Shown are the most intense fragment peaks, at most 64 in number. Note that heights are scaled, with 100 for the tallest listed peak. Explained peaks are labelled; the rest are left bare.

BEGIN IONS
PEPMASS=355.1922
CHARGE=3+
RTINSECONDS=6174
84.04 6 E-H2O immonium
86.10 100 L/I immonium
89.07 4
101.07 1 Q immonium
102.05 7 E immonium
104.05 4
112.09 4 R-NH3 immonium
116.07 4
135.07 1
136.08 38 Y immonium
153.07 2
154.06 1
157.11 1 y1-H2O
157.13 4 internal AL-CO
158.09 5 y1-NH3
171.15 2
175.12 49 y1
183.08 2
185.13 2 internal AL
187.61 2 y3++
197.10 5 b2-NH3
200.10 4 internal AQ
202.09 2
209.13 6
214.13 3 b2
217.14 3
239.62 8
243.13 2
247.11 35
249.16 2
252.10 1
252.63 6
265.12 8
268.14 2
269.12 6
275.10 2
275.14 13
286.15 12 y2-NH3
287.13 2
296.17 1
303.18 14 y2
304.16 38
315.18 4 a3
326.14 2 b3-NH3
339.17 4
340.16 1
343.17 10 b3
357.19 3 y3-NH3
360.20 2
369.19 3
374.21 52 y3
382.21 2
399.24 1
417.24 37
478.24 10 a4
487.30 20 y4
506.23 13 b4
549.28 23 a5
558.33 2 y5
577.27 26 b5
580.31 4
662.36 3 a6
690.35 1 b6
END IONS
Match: GREYALAQR
Confidence in the match: 0.99
Modifications: none
Precursor mass error: -2.1 ppm
Bond coverage: 7 of 8
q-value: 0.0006

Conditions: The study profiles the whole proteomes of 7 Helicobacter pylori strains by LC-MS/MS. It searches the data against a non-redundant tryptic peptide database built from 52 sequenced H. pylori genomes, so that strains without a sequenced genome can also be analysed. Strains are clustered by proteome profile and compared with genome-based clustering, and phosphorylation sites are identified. The sample: organism: Helicobacter pylori. For digestion, trypsin was used.